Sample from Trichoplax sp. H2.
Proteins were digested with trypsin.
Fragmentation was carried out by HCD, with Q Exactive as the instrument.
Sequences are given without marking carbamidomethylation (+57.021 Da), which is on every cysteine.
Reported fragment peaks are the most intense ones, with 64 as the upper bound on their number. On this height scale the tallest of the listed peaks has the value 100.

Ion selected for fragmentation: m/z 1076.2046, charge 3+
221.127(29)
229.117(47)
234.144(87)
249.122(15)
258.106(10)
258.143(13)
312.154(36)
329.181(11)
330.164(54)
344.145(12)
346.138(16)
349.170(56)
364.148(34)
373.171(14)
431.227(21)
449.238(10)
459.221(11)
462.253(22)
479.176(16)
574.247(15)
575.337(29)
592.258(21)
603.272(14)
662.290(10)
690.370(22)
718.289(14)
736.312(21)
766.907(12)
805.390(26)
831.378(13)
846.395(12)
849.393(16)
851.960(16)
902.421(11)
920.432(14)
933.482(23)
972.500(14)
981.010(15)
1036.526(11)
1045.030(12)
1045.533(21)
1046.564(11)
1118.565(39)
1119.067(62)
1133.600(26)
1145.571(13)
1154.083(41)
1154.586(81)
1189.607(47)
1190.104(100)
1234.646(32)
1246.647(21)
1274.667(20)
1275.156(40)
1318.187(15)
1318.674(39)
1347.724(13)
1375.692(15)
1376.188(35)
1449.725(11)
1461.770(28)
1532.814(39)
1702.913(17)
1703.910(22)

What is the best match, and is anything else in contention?
LDTFDSGLAAFEQEGIANLTSLKDDLIDSK
Confidence: secure, 99%

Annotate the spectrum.
m/z 1190.104: y22(2+) 13C
m/z 234.144: y2
m/z 1154.586: y21(2+) 13C
m/z 1119.067: y20(2+) 13C
m/z 349.170: y3
m/z 330.164: b3
m/z 229.117: b2
m/z 1189.607: y22(2+)
m/z 1154.083: y21(2+)
m/z 1118.565: y20(2+)
m/z 1532.814: y14
m/z 312.154: b3-H2O
m/z 1376.188: y26(2+) 13C
m/z 364.148: DTF internal
m/z 1234.646: y11
m/z 221.127: TF-CO internal
m/z 575.337: y5
m/z 1461.770: y13
m/z 805.390: y7
m/z 1133.600: y10
m/z 933.482: y8
m/z 1703.910: y16 13C
m/z 462.253: y4
m/z 1045.533: y19(2+) 13C
m/z 736.312: b7
m/z 592.258: b5
m/z 1702.913: y16
m/z 849.393: b8
m/z 479.176: DTFD internal
m/z 851.960: y16(2+)
m/z 346.138: DTF-H2O internal
m/z 249.122: TF internal
m/z 574.247: b5-H2O
m/z 1375.692: y26(2+)
m/z 920.432: b9
m/z 373.171: DSGL internal
m/z 1347.724: y12
m/z 258.143: SGL internal
m/z 831.378: b8-H2O
m/z 1145.571: y21-NH3(2+)
m/z 1045.030: y19(2+)
m/z 766.907: y14(2+)
m/z 344.145: DDL internal
m/z 1036.526: y19-NH3(2+)
m/z 902.421: b9-H2O
m/z 329.181: NLT internal
m/z 459.221: b4-H2O
m/z 1046.564: y9
m/z 258.106: EQ internal

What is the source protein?
SH3 domain-containing protein (TRIADDRAFT_59818, B3S6I6, Trichoplax adhaerens), residues 1964 to 1993.

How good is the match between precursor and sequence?
m/z (calc) = 1076.2049; error = -0.3 ppm.